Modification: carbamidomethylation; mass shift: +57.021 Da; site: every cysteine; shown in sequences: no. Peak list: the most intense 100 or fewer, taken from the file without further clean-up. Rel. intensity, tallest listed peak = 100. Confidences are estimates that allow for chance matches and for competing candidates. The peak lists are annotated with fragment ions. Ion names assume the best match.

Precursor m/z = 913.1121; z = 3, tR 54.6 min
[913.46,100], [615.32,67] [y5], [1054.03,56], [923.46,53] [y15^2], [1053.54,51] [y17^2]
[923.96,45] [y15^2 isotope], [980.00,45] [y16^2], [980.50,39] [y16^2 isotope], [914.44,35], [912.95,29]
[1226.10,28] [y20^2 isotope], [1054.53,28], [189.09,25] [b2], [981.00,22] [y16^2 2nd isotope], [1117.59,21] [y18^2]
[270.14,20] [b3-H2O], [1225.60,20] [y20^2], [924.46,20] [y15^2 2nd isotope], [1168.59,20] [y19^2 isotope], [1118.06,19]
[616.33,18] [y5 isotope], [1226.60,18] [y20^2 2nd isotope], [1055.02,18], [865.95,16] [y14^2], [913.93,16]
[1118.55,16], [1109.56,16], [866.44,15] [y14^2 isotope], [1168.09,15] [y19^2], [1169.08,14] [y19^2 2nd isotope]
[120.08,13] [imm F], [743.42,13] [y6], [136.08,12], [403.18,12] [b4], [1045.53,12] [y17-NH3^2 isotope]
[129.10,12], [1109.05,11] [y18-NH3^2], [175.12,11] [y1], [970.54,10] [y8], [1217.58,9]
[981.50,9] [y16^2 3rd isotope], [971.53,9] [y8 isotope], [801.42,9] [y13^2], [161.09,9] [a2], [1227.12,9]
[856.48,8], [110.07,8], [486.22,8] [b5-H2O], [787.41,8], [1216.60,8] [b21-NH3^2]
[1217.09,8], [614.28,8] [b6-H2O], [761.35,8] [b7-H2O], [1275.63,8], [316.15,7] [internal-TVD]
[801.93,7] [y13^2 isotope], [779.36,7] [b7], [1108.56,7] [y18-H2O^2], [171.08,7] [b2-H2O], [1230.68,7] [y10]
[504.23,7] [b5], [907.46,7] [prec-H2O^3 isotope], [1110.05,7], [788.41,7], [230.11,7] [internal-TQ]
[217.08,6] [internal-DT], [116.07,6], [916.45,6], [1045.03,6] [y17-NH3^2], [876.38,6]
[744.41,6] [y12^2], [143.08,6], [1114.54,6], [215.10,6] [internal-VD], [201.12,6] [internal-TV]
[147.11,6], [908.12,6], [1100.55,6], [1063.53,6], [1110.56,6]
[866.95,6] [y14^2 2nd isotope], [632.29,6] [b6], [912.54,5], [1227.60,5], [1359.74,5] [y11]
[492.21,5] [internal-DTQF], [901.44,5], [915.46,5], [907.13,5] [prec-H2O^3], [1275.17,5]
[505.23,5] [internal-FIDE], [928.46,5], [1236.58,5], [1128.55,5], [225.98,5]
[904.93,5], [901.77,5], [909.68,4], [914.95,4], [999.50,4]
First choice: STVDTQFIDENQELFNLKPTQNR [90%]
Chemical formula: C118H185N33O42
Theoretical neutral mass: 2736.3355 Da
Mass error: -7.7 ppm
Bonds covered: 16 of 22
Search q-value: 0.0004
Cleavage: one end was not made by the enzyme

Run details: The origin of the sample is Scophthalmus maximus. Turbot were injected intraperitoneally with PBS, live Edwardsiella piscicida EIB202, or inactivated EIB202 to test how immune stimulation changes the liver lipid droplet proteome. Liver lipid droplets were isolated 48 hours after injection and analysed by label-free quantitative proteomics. Experimental condition: material: liver lipid droplets; time: 48 hours post-injection; treatment: PBS injection (control). Proteins were cut into peptides with trypsin. Run on Q Exactive HF, fragmented with HCD.